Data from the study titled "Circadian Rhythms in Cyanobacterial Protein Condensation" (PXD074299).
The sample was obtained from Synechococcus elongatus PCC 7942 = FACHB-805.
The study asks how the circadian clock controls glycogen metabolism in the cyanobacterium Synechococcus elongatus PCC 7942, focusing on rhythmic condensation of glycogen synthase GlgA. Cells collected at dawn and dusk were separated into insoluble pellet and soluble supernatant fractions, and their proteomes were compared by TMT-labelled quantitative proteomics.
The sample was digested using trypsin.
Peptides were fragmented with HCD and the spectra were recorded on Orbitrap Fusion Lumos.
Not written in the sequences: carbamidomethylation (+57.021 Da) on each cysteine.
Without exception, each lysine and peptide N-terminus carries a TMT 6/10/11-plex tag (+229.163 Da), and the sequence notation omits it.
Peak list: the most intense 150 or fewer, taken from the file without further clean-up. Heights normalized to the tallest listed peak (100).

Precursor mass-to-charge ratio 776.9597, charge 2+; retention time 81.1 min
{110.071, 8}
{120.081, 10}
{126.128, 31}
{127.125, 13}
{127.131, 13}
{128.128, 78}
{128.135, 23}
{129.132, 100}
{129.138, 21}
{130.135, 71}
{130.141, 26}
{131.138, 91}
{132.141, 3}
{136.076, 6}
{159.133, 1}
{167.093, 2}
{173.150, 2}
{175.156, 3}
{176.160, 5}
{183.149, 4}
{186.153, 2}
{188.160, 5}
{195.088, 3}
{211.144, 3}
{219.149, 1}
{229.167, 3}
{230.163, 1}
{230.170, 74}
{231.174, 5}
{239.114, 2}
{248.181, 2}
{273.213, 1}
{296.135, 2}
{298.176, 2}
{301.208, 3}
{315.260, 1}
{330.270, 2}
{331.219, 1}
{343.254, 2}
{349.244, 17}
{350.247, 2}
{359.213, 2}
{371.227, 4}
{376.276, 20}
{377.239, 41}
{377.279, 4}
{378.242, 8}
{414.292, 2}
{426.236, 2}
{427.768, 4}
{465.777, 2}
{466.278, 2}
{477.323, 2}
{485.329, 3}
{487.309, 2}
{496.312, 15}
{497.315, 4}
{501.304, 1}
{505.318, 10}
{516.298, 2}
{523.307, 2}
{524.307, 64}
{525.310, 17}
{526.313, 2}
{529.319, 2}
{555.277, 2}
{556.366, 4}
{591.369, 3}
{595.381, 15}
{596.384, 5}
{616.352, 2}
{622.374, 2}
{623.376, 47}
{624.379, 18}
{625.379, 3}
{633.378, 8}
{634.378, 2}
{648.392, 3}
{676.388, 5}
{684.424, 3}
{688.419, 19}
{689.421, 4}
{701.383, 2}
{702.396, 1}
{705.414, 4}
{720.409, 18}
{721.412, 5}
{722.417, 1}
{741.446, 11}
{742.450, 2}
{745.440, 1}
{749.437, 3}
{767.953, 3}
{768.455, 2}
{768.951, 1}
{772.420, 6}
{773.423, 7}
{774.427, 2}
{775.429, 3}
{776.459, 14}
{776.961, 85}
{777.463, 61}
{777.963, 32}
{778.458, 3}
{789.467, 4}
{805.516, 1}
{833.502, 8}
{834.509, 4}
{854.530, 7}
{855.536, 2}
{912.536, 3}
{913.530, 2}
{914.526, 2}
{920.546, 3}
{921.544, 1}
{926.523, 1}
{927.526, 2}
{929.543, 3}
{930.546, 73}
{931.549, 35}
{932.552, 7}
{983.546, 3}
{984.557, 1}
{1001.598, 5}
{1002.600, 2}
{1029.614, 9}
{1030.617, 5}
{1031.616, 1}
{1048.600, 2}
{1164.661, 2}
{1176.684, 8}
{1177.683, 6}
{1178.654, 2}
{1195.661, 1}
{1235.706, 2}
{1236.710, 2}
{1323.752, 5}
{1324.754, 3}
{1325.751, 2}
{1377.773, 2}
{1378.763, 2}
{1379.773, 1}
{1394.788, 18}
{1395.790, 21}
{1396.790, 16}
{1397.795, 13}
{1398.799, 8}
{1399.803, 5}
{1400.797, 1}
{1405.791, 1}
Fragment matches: 376.276 is y1 | 505.318 is y2 | 633.378 is y3 | 930.546 is y6 | 465.777 is y6^2+ | 1029.614 is y7 | 1176.684 is y8 | 377.239 is b1 | 524.307 is b2 | 623.376 is b3 | 920.546 is b6 | 1048.600 is b7 | 487.309 is y2-H2O | 616.352 is y3-NH3 | 702.396 is y4-H2O | 912.536 is y6-H2O | 349.244 is a1 | 496.312 is a2 | 595.381 is a3 | 767.953 is precursor-H2O^2+ | 776.961 is precursor^2+ | 183.149 is internal-PL-CO | 211.144 is internal-PL | 298.176 is internal-PLS | 426.236 is internal-PLSQ | 555.277 is internal-PLSQE | 120.081 is immonium F | 230.170 is tag ion | 126.128 is reporter ion | 127.125 is reporter ion | 127.131 is reporter ion | 128.128 is reporter ion | 128.135 is reporter ion | 129.132 is reporter ion | 129.138 is reporter ion | 130.135 is reporter ion | 130.141 is reporter ion | 131.138 is reporter ion | 132.141 is reporter ion isotope | 231.174 is tag ion isotope | 350.247 is a1 isotope | 377.279 is y1 isotope | 378.242 is b1 isotope | 466.278 is y6^2+ isotope | 497.315 is a2 isotope | 525.310 is b2 isotope | 526.313 is b2 2nd isotope | 596.384 is a3 isotope | 624.379 is b3 isotope | 625.379 is b3 2nd isotope | 634.378 is y3 isotope | 768.455 is precursor-H2O^2+ isotope | 768.951 is precursor-H2O^2+ 2nd isotope | 777.463 is precursor^2+ isotope | 777.963 is precursor^2+ 2nd isotope | 778.458 is precursor^2+ 3rd isotope | 913.530 is y6-H2O isotope | 914.526 is y6-H2O 2nd isotope | 921.544 is b6 isotope | 931.549 is y6 isotope | 932.552 is y6 2nd isotope | 1030.617 is y7 isotope | 1031.616 is y7 2nd isotope | 1177.683 is y8 isotope
Sequences that fit:
1. FFVPLSQEK (0.99)
Elemental formula: C69[13C]8H119N13[15N]2O18
Calculated monoisotopic mass: 1551.9067 Da
Error: -1.2 ppm
Explained intensity: 77%
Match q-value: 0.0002
Order taken from the database: P4-S6
Probably co-isolated: AIAAQGLFYAIGHTPNTK, charge 3, m/z 777.78; its peaks: 414.292 is b2 | 477.323 is y2 | 485.329 is b3 | 556.366 is b4 | 591.369 is y3 | 684.424 is b5 | 688.419 is y4 | 741.446 is b6 | 789.467 is y5 | 854.530 is b7 | 926.523 is y6 | 983.546 is y7 | 1001.598 is b8 | 1164.661 is b9 | 1235.706 is b10 | 1405.791 is b12